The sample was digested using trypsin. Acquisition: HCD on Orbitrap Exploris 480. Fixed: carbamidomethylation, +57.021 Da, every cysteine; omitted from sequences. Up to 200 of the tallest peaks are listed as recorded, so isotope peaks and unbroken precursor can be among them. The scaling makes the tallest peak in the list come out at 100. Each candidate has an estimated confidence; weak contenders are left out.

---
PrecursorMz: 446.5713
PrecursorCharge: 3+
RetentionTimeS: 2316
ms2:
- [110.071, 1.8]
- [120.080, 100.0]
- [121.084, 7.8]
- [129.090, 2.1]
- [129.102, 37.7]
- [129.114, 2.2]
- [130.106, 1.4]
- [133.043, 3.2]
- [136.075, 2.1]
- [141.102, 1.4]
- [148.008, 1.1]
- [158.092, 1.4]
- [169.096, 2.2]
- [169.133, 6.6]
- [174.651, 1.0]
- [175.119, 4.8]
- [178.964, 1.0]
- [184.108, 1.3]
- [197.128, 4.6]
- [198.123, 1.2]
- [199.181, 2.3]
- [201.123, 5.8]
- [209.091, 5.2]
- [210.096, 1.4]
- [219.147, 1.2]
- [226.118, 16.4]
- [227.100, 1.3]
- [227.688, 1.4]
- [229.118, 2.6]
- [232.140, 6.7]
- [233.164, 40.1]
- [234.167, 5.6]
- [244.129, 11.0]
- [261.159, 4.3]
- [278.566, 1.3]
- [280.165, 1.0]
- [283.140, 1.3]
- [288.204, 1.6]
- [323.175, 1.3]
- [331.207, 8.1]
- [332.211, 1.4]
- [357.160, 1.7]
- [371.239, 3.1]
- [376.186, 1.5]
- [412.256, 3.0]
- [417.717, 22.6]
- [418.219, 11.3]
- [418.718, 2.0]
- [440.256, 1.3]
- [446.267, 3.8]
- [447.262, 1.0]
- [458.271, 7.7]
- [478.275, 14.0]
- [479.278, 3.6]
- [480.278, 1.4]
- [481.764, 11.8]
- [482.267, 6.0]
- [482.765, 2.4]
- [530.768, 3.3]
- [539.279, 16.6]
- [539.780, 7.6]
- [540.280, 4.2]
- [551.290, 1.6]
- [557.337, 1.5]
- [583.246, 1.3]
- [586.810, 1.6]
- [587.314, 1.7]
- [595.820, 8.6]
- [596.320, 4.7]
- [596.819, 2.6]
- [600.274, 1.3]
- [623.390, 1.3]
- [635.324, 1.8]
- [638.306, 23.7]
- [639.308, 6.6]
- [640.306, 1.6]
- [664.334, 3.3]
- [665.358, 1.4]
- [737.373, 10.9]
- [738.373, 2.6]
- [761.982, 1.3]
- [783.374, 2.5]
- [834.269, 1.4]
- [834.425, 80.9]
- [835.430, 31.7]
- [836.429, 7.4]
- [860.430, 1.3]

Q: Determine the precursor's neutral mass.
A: 1336.692 Da, the result of (m/z minus 1.00728) times 3.

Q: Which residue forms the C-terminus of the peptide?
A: Arginine, i.e. R.

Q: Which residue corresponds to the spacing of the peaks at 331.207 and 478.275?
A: For a gap of 147.068, the match is phenylalanine (F), with residue mass 147.068.

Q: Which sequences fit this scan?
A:
1) FIDKPVCFVGR	99%

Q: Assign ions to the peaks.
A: imm(F) 120.080, y7 834.425, a2 233.164, y7 13C 835.430, y5 638.306, y7(2+) 417.717, y9(2+) 539.279, y4 478.275, y8(2+) 481.764, y7(2+) 13C 418.219, b4-NH3(2+) 244.129, y6 737.373, y10(2+) 595.820, y3 331.207, imm(F) 13C 121.084, y9(2+) 13C 539.780, y7 13C2 836.429, y2 232.140, int(PV-CO) 169.133, y5 13C 639.308, y8(2+) 13C 482.267, int(ID-CO) 201.123, a2 13C 234.167, y1 175.119, y10(2+) 13C 596.320, int(PV) 197.128, b2 261.159, y9(2+) 13C2 540.280, y4 13C 479.278, y9-NH3(2+) 530.768, imm(C(cam)) 133.043, y6 13C 738.373, int(ID) 229.118, y10(2+) 13C2 596.819, y8(2+) 13C2 482.765, imm(R) 129.114, y7(2+) 13C2 418.718, int(PVC) 357.160, y10-H2O(2+) 13C 587.314, y5 13C2 640.306, y10-H2O(2+) 586.810, b3 376.186, y1-NH3 158.092, y4 13C2 480.278, y3 13C 332.211, b7 860.430